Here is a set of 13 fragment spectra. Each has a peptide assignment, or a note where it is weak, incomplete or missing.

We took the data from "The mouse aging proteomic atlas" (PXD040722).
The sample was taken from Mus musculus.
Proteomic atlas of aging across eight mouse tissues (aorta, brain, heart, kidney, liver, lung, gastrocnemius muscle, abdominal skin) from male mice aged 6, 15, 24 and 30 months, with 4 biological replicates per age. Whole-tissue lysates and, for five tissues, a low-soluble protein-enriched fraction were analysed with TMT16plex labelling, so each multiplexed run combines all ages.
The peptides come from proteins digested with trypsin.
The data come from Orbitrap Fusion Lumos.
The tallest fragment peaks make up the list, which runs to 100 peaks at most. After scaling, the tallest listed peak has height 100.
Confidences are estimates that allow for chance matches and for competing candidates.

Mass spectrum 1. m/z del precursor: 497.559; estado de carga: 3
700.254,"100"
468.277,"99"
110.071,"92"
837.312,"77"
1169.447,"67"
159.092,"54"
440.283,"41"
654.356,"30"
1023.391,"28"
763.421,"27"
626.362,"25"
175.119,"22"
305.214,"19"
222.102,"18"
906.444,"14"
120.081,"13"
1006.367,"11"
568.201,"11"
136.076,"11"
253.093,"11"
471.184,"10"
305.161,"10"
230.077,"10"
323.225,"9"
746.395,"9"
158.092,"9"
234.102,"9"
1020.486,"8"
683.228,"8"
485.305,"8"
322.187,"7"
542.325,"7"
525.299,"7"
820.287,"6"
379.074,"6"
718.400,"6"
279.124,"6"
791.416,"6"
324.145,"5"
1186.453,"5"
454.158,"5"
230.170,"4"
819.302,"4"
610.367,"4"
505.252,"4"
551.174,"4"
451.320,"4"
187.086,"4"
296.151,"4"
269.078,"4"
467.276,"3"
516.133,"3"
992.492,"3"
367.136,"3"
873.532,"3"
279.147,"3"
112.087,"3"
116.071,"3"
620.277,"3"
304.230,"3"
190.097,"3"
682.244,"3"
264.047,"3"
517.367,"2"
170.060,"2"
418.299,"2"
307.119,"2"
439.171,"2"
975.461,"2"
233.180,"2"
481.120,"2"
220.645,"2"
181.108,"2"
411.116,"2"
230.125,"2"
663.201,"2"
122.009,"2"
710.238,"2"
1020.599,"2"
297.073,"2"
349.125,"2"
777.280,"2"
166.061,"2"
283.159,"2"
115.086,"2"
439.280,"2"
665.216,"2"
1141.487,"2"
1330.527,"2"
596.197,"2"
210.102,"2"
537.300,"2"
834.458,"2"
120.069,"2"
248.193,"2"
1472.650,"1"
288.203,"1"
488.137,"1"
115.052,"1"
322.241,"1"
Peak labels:
y_1+	175.12
y_2+	322.19
y_3+	471.18
y_5+	700.25
y_6+	837.31
y_7+	1023.39
b_1+	468.28
b_2+	654.36
b_3+	791.42
b_4+	906.44
b_5+	1020.49
y_1-NH3+	158.09
y_2-NH3+	305.16
y_3-NH3+	454.16
y_4-NH3+	568.20
y_5-H2O+	682.24
y_5-NH3+	683.23
y_6-H2O+	819.30
y_6-NH3+	820.29
y_7-NH3+	1006.37
a_1+	440.28
a_2+	626.36
a_3+	763.42
a_5+	992.49
DN internal	230.08
HD internal	253.09
NC[+45.9877] internal	264.05
C[+45.9877]F-CO internal	269.08
WH-CO internal	296.15
C[+45.9877]F internal	297.07
WH internal	324.15
HDN internal	367.14
DNC[+45.9877] internal	379.07
NC[+45.9877]F internal	411.12
WHD internal	439.17
HDNC[+45.9877] internal	516.13
immonium H	110.07
immonium R-NH3	112.09
immonium F	120.08
immonium Y	136.08
immonium W	159.09
tag ion	305.21
Ranked matches: {"[+304.2071]-YWHDNC[+45.9877]FR": "highly likely, 90%"}
Protein: Four and a half LIM domains protein 1 (Fhl1, P97447)
Observed mass: 1489.655 Da

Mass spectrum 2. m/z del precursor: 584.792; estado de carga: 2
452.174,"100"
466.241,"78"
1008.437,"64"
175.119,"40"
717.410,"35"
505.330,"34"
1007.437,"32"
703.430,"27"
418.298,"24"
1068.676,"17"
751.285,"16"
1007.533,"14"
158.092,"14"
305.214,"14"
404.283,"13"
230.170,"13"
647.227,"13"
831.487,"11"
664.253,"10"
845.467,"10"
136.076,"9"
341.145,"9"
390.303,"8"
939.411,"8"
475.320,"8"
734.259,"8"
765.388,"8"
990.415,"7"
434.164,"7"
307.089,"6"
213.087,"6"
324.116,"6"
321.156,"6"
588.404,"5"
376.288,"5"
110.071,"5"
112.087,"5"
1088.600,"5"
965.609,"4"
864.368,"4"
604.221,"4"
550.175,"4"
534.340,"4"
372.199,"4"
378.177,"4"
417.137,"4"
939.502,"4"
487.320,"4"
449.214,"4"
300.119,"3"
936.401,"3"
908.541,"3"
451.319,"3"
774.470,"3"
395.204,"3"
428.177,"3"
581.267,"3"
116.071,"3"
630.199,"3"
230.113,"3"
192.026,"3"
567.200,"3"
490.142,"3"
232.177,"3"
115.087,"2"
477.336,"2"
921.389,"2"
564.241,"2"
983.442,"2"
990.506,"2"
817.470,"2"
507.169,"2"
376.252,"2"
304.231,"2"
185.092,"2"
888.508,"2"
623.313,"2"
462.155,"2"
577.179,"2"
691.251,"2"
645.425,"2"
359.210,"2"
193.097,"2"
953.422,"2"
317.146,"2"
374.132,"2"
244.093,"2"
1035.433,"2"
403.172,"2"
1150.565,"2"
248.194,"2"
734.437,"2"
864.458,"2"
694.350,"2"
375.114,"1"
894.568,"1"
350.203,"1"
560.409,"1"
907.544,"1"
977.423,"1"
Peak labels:
y_1+	175.12
y_2+	324.12
y_3+	452.17
y_4+	567.20
y_5+	664.25
y_6+	751.29
b_1+	418.30
b_2+	505.33
b_4+	717.41
b_5+	845.47
y_1-NH3+	158.09
y_2-NH3+	307.09
y_3-H2O+	434.16
y_4-NH3+	550.18
y_5-NH3+	647.23
y_6-NH3+	734.26
b_2-H2O+	487.32
a_1+	390.30
a_2+	477.34
a_5+	817.47
SPD internal	300.12
PDQ internal	341.15
SPDQ internal	428.18
PDQC[+45.9877] internal	490.14
immonium R-NH3	112.09
tag ion	305.21
Ranked matches: {"[+304.2071]-LSPDQC[+45.9877]R": "highly likely, 90%"}
Protein: Acylamino-acid-releasing enzyme (Apeh, Q8R146)
Observed mass: 1167.569 Da

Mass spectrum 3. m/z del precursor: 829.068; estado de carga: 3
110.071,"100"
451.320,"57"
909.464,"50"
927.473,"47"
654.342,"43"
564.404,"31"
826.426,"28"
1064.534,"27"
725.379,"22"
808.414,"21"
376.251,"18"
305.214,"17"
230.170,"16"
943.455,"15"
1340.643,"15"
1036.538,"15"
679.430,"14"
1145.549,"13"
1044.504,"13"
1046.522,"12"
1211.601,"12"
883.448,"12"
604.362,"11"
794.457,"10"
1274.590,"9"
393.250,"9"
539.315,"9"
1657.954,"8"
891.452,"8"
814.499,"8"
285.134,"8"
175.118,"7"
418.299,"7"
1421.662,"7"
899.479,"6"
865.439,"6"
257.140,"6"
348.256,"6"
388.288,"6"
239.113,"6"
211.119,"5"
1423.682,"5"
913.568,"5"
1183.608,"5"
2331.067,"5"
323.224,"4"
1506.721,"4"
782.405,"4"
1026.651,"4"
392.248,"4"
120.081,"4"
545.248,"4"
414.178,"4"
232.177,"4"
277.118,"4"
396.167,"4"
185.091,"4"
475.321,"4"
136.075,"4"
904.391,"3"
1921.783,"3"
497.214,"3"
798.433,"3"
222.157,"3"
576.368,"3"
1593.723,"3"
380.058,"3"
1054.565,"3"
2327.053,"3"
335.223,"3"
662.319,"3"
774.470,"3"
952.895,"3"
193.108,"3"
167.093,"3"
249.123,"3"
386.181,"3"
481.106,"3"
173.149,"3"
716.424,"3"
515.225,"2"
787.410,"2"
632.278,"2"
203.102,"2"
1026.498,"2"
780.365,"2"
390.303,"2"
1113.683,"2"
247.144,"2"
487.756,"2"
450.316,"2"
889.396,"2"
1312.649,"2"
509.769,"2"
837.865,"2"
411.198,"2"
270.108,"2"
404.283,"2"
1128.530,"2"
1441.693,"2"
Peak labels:
y_1+	451.32
y_2+	564.40
y_3+	679.43
y_4+	794.46
y_5+	943.46
y_6+	1044.50
y_7+	1145.55
y_8+	1274.59
y_9+	1421.66
b_1+	376.25
b_2+	539.32
b_3+	654.34
b_4+	725.38
b_5+	826.43
b_6+	927.47
b_7+	1064.53
b_8+	1211.60
b_9+	1340.64
b_10+	1441.69
b_14+	1921.78
y_6-H2O+	1026.50
y_7-NH3+	1128.53
b_5-H2O+	808.41
b_6-H2O+	909.46
b_7-H2O+	1046.52
b_10-H2O+	1423.68
a_1+	348.26
a_5+	798.43
a_6+	899.48
a_7+	1036.54
a_8+	1183.61
a_9+	1312.65
TT-H2O internal	185.09
TT internal	203.10
TH-CO internal	211.12
TH internal	239.11
FE-CO internal	249.12
HF-CO internal	257.14
FE internal	277.12
HF internal	285.13
C[+45.9877]DD internal	380.06
THF internal	386.18
HFE-H2O internal	396.17
ATTH internal	411.20
HFE internal	414.18
TC[+45.9877]DD internal	481.11
THFE internal	515.23
immonium H	110.07
immonium F	120.08
immonium Y	136.08
tag ion	305.21
Ranked matches: {"[+304.2071]-AYDATTHFETTC[+45.9877]DDIK[+304.2071]": "highly likely, 90%"}
Protein: Rab GDP dissociation inhibitor beta (Gdi2, Q61598)
Observed mass: 2484.182 Da

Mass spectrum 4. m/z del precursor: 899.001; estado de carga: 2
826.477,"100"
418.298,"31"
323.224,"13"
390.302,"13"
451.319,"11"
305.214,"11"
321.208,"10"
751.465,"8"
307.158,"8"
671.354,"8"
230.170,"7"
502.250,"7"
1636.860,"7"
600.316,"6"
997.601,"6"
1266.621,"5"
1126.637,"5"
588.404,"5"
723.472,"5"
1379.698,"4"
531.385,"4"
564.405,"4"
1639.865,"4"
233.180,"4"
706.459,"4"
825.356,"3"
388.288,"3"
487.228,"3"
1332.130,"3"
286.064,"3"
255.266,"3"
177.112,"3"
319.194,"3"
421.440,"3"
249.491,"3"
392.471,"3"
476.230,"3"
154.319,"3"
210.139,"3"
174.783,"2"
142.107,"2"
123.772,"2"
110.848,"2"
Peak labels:
y_1+	451.32
y_2+	600.32
y_3+	671.35
y_8+	1266.62
y_9+	1379.70
b_1+	418.30
b_2+	531.39
b_3+	588.40
b_4+	751.47
b_6+	997.60
b_7+	1126.64
a_1+	390.30
a_4+	723.47
tag ion	305.21
Ranked matches: {"[+304.2071]-IIGYFVEAC[+45.9877]K[+304.2071]": "highly likely, 90%"}
Protein: Titin (Ttn, A2ASS6)
Observed mass: 1795.987 Da

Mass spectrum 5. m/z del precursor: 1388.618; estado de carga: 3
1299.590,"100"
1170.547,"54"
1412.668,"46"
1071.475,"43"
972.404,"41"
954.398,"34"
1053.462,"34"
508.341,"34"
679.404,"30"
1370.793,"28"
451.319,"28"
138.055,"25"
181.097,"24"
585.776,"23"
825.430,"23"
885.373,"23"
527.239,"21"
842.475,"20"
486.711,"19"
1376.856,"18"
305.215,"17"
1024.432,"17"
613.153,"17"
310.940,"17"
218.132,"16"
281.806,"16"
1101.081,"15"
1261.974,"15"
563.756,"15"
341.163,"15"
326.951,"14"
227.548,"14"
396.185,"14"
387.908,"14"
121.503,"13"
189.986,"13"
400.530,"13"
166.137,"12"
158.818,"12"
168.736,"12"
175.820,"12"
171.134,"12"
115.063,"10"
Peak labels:
y_1+	451.32
y_2+	508.34
y_4+	679.40
y_5+	842.48
b_6+	885.37
b_7+	972.40
b_8+	1071.48
b_9+	1170.55
b_10+	1299.59
b_11+	1412.67
b_7-H2O+	954.40
b_8-H2O+	1053.46
tag ion	305.22
Ranked matches: {"[+304.2071]-C[+45.9877]SETGGSVVELPTVSQEPSGPSDSETDC[+45.9877]M[+15.9949]YGNGK[+304.2071]": "highly likely, 90%"}
Protein: Plasminogen (Plg, P20918)
Observed mass: 4162.832 Da

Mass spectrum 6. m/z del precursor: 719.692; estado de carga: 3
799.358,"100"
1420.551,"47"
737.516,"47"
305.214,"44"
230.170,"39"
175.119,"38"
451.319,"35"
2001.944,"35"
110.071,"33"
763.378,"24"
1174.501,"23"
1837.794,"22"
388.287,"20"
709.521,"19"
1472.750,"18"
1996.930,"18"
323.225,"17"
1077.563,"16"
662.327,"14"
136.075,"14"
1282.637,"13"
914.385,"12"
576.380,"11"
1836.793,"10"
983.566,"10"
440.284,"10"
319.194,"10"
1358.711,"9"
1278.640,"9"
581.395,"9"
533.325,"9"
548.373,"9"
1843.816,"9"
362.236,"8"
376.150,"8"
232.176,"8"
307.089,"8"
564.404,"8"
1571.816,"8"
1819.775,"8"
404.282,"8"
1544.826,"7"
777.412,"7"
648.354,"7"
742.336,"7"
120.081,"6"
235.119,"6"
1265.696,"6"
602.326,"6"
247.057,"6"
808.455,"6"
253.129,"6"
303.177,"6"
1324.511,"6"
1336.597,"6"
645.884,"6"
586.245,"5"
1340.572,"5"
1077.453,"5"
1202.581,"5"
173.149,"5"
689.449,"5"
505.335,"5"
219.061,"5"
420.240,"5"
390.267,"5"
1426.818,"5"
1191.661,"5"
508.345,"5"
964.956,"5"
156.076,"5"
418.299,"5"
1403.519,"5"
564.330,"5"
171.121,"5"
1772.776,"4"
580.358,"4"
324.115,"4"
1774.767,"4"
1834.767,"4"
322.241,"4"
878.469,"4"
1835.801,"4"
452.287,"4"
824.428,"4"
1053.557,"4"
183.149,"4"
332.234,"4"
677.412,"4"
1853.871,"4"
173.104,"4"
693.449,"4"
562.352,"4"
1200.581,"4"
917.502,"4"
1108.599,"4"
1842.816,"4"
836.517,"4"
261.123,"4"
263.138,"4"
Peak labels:
y_1+	175.12
y_2+	324.12
y_4+	586.25
y_6+	742.34
y_7+	799.36
y_8+	914.39
y_9+	1077.45
y_10+	1174.50
y_12+	1420.55
b_1+	737.52
b_3+	983.57
b_6+	1358.71
b_8+	1472.75
b_9+	1571.82
y_2-NH3+	307.09
y_12-NH3+	1403.52
b_9-H2O++	777.41
a_1+	709.52
PYD internal	376.15
immonium Y	136.08
tag ion	305.21
Ranked matches: {"[+304.2071]-K[+304.2071]PC[+45.9877]PYDGGVYVC[+45.9877]R": "highly likely, 90%"}
Protein: Myosin-binding protein C, cardiac-type (Mybpc3, O70468)
Observed mass: 2156.054 Da

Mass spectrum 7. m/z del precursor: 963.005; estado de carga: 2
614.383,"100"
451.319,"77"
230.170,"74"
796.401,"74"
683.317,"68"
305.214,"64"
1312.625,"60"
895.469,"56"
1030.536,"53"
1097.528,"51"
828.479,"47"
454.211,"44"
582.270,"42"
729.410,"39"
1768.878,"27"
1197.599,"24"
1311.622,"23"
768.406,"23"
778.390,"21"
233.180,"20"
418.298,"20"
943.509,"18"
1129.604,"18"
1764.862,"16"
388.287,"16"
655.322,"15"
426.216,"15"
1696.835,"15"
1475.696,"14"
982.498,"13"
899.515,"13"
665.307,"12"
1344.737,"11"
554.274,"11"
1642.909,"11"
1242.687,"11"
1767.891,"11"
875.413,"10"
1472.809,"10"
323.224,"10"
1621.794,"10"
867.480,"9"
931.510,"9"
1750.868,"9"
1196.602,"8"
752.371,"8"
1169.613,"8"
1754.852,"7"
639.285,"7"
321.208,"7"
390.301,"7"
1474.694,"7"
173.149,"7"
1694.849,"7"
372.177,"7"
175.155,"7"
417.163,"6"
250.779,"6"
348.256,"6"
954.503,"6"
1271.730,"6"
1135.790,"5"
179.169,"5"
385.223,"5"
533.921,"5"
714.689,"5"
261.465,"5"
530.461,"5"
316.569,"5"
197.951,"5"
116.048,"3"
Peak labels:
y_1+	451.32
y_2+	614.38
y_3+	729.41
y_4+	828.48
y_5+	943.51
y_6+	1030.54
y_7+	1129.60
y_8+	1242.69
b_1+	454.21
b_2+	582.27
b_3+	683.32
b_4+	796.40
b_5+	895.47
b_6+	982.50
b_7+	1097.53
b_8+	1196.60
b_9+	1311.62
b_10+	1474.69
b_3-H2O+	665.31
b_4-H2O+	778.39
a_1+	426.22
a_2+	554.27
a_3+	655.32
a_4+	768.41
a_5+	867.48
a_6+	954.50
SDVD internal	417.16
tag ion	305.21
Ranked matches: {"[+304.2071]-C[+45.9877]QTLVSDVDYK[+304.2071]": "highly likely, 90%"}
Protein: Nebulin (Neb, A0A571BF58)
Observed mass: 1923.995 Da

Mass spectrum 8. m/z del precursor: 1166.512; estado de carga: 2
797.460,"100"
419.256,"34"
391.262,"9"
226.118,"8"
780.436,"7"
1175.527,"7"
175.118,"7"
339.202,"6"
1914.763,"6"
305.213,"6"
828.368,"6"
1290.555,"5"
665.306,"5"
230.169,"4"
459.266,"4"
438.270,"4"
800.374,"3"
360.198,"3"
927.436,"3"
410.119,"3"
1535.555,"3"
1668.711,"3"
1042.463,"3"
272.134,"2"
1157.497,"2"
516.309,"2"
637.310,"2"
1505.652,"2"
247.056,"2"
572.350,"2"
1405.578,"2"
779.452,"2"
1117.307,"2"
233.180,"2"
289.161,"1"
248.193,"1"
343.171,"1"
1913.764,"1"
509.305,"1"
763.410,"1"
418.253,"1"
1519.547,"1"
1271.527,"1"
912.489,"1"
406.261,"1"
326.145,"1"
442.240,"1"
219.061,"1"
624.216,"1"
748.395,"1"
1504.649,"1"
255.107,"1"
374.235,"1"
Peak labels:
y_1+	175.12
y_2+	289.16
y_3+	360.20
y_4+	459.27
y_5+	572.35
y_7+	797.46
y_8+	912.49
y_10+	1175.53
y_11+	1290.56
y_12+	1405.58
y_13+	1504.65
y_16+	1913.76
b_1+	419.26
b_2+	516.31
b_3+	665.31
b_4+	828.37
b_5+	927.44
b_6+	1042.46
b_7+	1157.50
b_8+	1271.53
b_10+	1535.56
y_2-NH3+	272.13
y_3-NH3+	343.17
y_4-NH3+	442.24
y_7-NH3+	780.44
a_1+	391.26
a_3+	637.31
a_4+	800.37
PC[+45.9877]-CO internal	219.06
PQ internal	226.12
PC[+45.9877] internal	247.06
PQI internal	339.20
PC[+45.9877]Y internal	410.12
PQIV internal	438.27
PQIVA internal	509.31
PC[+45.9877]YVD internal	624.22
tag ion	305.21
Ranked matches: {"[+304.2071]-NPC[+45.9877]YVDDNC[+45.9877]DPQIVANR": "highly likely, 90%"}
Protein: Aldehyde dehydrogenase family 3 member B1 (Aldh3b1, Q80VQ0)
Observed mass: 2331.009 Da

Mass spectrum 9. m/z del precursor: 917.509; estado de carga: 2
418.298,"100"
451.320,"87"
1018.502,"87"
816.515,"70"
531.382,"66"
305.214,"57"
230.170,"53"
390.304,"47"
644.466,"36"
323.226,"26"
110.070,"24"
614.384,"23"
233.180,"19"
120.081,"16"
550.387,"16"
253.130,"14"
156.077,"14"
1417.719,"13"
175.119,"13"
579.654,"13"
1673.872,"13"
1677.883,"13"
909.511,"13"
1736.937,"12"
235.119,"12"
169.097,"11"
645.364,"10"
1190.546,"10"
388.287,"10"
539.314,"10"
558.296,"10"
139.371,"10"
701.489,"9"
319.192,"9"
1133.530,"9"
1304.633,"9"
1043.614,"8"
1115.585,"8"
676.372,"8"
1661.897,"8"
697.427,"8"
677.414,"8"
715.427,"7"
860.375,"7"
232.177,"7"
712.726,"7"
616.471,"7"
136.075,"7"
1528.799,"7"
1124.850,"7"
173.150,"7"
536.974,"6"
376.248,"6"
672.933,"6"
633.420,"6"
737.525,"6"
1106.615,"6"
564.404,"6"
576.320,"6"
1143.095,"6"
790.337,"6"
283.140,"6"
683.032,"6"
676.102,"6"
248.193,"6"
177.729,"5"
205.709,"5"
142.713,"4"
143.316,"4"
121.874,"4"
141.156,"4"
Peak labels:
y_1+	451.32
y_2+	614.38
y_3+	715.43
y_6+	1018.50
y_7+	1133.53
y_8+	1190.55
b_1+	418.30
b_2+	531.38
b_3+	644.47
b_4+	701.49
b_5+	816.52
y_3-H2O+	697.43
a_1+	390.30
a_3+	616.47
immonium Y	136.08
tag ion	305.21
Ranked matches: {"[+304.2071]-ILIGDPGC[+45.9877]TYK[+304.2071]": "highly likely, 90%"}
Protein: Alpha-ketoglutarate-dependent dioxygenase FTO (Fto, Q8BGW1)
Observed mass: 1833.003 Da

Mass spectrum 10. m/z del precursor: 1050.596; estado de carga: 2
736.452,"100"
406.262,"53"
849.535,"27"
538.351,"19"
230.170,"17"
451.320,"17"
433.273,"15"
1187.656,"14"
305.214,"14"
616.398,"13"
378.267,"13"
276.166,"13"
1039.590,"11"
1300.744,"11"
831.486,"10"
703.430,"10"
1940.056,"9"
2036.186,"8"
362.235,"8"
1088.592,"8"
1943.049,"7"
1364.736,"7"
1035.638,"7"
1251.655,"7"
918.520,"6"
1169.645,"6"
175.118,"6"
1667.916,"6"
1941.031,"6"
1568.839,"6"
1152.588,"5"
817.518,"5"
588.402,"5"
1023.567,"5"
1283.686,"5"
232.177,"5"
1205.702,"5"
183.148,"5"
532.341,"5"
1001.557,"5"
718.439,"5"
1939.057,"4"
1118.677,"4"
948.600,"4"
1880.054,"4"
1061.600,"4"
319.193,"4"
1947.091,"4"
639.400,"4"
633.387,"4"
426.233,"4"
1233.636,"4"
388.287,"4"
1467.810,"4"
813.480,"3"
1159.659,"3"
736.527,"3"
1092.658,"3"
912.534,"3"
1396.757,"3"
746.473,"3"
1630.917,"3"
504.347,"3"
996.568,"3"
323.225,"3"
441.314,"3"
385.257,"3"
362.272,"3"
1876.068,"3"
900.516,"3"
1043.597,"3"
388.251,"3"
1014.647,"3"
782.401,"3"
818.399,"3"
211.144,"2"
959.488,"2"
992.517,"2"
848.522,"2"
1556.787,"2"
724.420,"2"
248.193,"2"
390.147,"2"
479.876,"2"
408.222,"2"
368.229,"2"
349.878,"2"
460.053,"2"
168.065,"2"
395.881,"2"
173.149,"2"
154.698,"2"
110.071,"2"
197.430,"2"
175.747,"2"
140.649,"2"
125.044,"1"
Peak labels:
y_1+	451.32
y_2+	538.35
y_3+	639.40
y_4+	736.45
y_5+	849.54
y_6+	948.60
y_7+	1035.64
b_1+	406.26
b_3+	616.40
b_4+	703.43
b_5+	831.49
b_6+	918.52
b_8+	1152.59
b_9+	1251.66
b_10+	1364.74
y_4-H2O+	718.44
y_8-CH4SO+	1118.68
y_9-CH4SO+	1205.70
b_5-H2O+	813.48
b_6-H2O+	900.52
b_7-CH4SO+	1001.56
b_8-CH4SO+	1088.59
b_9-CH4SO+	1187.66
b_9-H2O+	1233.64
b_10-CH4SO+	1300.74
a_1+	378.27
a_3+	588.40
PL-CO internal	183.15
PL internal	211.14
PLSQ internal	426.23
tag ion	305.21
Ranked matches: {"[TMTpro]-TPLSQSM[Oxidation]SVLPTSK[TMTpro]": "almost certain, 99%"}
Calculated mass: 2099.1793 Da
Cleavages seen: 12 of 13
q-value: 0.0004
Protein: Rab11 family-interacting protein 1 (Rab11fip1, Q9D620)
Observed mass: 2099.177 Da
Residues the ladder does not order: P2-L3

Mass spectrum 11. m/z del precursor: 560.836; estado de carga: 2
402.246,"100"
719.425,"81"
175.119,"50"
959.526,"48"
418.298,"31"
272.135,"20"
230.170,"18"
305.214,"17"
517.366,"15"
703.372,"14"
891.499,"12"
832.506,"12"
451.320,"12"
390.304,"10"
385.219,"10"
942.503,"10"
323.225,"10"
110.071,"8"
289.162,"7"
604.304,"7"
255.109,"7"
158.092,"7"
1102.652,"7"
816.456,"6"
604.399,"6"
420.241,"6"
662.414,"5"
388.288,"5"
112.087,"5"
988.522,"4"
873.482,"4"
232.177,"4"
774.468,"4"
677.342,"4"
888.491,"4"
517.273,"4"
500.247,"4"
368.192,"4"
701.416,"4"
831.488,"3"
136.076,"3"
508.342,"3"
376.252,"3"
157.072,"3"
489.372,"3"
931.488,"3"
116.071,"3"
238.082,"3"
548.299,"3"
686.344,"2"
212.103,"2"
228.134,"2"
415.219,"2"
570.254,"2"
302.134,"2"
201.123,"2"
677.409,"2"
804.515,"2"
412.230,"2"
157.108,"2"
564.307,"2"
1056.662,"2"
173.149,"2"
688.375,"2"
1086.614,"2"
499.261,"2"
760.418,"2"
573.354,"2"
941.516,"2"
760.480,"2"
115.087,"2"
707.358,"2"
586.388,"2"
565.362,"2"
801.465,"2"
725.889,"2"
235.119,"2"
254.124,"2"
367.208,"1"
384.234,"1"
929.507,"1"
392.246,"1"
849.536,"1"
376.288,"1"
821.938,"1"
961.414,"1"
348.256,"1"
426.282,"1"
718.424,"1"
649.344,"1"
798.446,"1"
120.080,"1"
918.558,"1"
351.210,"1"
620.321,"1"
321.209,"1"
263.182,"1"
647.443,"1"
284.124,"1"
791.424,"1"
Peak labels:
y_1+	175.12
y_2+	289.16
y_3+	402.25
y_4+	517.27
y_5+	604.30
y_6+	703.37
b_1+	418.30
b_2+	517.37
b_3+	604.40
b_4+	719.43
b_5+	832.51
y_1-H2O+	157.11
y_1-NH3+	158.09
y_2-NH3+	272.14
y_3-H2O+	384.23
y_3-NH3+	385.22
y_4-H2O+	499.26
y_4-NH3+	500.25
y_6-NH3+	686.34
b_3-H2O+	586.39
b_4-H2O+	701.42
a_1+	390.30
a_2+	489.37
a_5+	804.52
IN internal	228.13
VSD-H2O internal	284.12
VSD internal	302.13
VSDI internal	415.22
immonium R-NH3	112.09
tag ion	305.21
Ranked matches: {"[TMTpro]-LVSDINR": "more likely than not, 65%", "[TMTpro]-LVSDLNR": "less likely, 35%"}
Observed mass: 1119.657 Da

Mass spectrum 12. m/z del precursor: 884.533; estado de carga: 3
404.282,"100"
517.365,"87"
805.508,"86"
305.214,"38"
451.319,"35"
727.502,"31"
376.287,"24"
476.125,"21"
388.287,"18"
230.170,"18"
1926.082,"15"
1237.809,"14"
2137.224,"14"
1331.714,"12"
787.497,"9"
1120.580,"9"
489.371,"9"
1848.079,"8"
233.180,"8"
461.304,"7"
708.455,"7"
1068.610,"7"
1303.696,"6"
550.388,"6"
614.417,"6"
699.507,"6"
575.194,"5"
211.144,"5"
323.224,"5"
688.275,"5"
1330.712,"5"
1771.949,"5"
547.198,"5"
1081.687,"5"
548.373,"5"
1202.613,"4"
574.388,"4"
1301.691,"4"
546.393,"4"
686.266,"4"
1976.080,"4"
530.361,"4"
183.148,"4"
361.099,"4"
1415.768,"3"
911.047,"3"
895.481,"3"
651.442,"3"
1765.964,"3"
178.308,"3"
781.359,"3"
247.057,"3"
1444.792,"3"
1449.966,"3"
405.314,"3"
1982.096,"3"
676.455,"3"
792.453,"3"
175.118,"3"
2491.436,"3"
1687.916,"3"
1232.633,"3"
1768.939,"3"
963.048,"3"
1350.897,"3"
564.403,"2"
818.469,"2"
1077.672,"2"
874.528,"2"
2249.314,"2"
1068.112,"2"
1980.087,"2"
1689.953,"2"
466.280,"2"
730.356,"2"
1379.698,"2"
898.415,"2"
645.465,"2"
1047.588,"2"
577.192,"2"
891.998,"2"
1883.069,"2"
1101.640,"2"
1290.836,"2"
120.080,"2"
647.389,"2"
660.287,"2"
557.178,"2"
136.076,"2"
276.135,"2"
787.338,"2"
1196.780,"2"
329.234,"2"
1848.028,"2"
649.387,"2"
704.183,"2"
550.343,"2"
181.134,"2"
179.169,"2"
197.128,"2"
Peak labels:
y_1+	451.32
y_2+	550.39
y_4+	708.46
y_5+	805.51
y_6+	1237.81
y_7+	1350.90
y_8+	1449.97
y_12++	963.05
y_14++	1068.11
b_1+	404.28
b_2+	517.37
b_3+	614.42
b_4+	727.50
b_8+	1202.61
b_9+	1301.69
y_5-H2O+	787.50
a_1+	376.29
a_2+	489.37
a_4+	699.51
IP-CO internal	183.15
IP internal	211.14
PC[+45.9877] internal	247.06
PC[+45.9877]N internal	361.10
PC[+45.9877]ND internal	476.13
K[+304.2071]P internal	530.36
IK[+304.2071] internal	546.39
PC[+45.9877]NDV internal	575.19
VIK[+304.2071] internal	645.47
PLPC[+45.9877]ND internal	686.27
PC[+45.9877]NDVI internal	688.28
tag ion	305.21
Ranked matches: {"[+304.2071]-VIPLPC[+45.9877]NDVIK[+304.2071]PGTVK[+304.2071]": "highly likely, 90%"}
Protein: DnaJ homolog subfamily B member 5 (Dnajb5, O89114)
Observed mass: 2650.577 Da

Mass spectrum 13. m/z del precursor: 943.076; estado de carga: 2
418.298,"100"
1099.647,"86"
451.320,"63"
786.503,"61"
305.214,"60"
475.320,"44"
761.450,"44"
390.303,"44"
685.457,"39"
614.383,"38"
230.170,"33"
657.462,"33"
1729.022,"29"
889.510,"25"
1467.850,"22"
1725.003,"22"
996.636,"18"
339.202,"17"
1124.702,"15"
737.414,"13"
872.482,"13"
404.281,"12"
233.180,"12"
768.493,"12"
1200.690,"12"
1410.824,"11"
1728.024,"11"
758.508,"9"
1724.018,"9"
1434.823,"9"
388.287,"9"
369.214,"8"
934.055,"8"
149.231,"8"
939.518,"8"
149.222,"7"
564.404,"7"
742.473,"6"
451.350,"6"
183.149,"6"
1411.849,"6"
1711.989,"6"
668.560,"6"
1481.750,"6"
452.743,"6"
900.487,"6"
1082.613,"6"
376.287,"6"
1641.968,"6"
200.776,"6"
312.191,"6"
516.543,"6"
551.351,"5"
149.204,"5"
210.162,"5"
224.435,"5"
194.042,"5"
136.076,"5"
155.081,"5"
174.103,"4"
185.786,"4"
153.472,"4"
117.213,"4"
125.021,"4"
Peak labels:
y_1+	451.32
y_2+	614.38
y_3+	761.45
y_4+	889.51
y_6+	1099.65
y_7+	1200.69
y_9+	1410.82
y_10+	1467.85
b_1+	418.30
b_2+	475.32
b_4+	685.46
b_5+	786.50
b_7+	996.64
b_8+	1124.70
b_10+	1434.82
y_4-NH3+	872.48
y_6-NH3+	1082.61
b_5-H2O+	768.49
a_1+	390.30
a_4+	657.46
a_5+	758.51
GP internal	155.08
PIT internal	312.19
PLQ internal	339.20
GPIT internal	369.21
immonium Y	136.08
tag ion	305.21
Ranked matches: {"[TMTpro]-IGPITPLQFYK[TMTpro]": "almost certain, 99%"}
Calculated mass: 1884.1370 Da
Cleavages seen: 8 of 10
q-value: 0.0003
Protein: Bleomycin hydrolase (Blmh, Q8R016)
Observed mass: 1884.137 Da
Residues the ladder does not order: P3-I4, P6-L7